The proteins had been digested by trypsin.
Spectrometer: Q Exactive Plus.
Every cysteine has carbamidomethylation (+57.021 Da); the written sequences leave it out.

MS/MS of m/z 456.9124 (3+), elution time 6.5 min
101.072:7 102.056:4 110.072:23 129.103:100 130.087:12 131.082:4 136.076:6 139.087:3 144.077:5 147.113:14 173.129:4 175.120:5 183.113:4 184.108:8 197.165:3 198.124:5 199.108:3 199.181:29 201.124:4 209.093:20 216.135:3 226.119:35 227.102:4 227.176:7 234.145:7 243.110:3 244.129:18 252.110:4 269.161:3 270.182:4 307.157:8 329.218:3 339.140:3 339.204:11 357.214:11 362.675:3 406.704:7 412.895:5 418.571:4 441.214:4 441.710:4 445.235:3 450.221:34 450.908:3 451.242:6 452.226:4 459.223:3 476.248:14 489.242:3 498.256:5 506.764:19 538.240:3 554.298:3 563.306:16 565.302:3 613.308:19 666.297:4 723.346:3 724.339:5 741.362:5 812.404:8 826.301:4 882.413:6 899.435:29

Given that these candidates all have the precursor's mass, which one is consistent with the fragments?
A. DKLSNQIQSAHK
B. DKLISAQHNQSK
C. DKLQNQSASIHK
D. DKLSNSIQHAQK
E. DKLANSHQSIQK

The answer is DKLISAQHNQSK, option B. Matched b and y fragment ions: 5 for A, 14 for B, 5 for C, 5 for D and 5 for E.

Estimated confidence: secure
Fragment assignments:
ion	m/z
Q immonium	101.072
H immonium	110.072
y1-H2O	129.103
y1-NH3	130.087
y1	147.113
internal IS-CO	173.129
internal IS-H2O	183.113
internal LI-CO	199.181
internal IS	201.124
a2	216.135
b2-H2O	226.119
b2-NH3	227.102
internal LI	227.176
y2	234.145
internal NQ	243.110
b2	244.129
internal HN	252.110
y5(2+)	307.157
a3	329.218
b3-H2O	339.204
b3	357.214
y6-NH3(2+)	362.675
y7(2+)	406.704
y11(3+)	418.571
y8-H2O(2+)	441.214
y8-NH3(2+)	441.710
y8(2+)	450.221
p-H2O(3+)	450.908
p-NH3(3+)	451.242
y4-NH3	459.223
y4	476.248
y9(2+)	506.764
y10-H2O(2+)	554.298
y10(2+)	563.306
y5	613.308
y6-NH3	724.339
y6	741.362
y7	812.404
y8-NH3	882.413
y8	899.435